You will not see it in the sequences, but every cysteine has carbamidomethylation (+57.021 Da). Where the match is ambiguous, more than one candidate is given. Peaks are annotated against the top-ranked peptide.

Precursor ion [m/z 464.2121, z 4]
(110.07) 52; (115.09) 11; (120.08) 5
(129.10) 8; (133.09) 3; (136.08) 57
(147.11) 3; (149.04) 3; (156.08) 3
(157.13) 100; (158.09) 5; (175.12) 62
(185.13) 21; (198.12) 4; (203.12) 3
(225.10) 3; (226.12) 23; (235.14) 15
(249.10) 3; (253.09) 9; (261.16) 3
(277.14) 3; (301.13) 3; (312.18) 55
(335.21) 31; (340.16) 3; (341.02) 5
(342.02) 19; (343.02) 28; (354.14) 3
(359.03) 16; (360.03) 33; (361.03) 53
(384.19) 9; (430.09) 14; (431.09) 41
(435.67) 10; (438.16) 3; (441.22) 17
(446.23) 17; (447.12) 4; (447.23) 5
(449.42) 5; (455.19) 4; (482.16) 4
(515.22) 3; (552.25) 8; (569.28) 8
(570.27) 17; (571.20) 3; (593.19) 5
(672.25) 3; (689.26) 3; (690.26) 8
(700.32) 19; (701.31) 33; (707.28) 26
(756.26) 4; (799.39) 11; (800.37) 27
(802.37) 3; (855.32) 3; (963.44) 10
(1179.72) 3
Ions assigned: 175.12 y1, 312.18 y2, 441.22 y3, 570.27 y4, 701.31 y5, 800.37 y6, 963.44 y7, 185.13 b2, 158.09 y1-NH3, 552.25 y4-H2O, 157.13 a2, 198.12 internal PQ-CO, 225.10 internal DH-CO, 226.12 internal PQ, 253.09 internal DH, 301.13 internal HY, 340.16 internal PQN, 455.19 internal PQND, 482.16 internal NDDH, 515.22 internal DHYV, 707.28 internal PQNDDH, 110.07 imm. H, 136.08 imm. Y
Ranked matches: {"ALPQNDDHYVMQ(+0.98)EHR": "fairly high, 85%", "ALPQN(+0.98)DDHYVMQEHR": "very low, 5%"}
Molecular formula: C78H116N24O27S; Theoretical neutral mass: 1852.8162 Da; Precursor mass error: +1.6 ppm; Explained intensity: 56%; Bond coverage: 8 of 14; Protein match: Activated CDC42 kinase 1 (TNK2, Q07912); Precursor neutral mass: 1852.819 Da

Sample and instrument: Sample organism: Homo sapiens. Proteolytic enzyme: trypsin. Fragment ions were generated by HCD.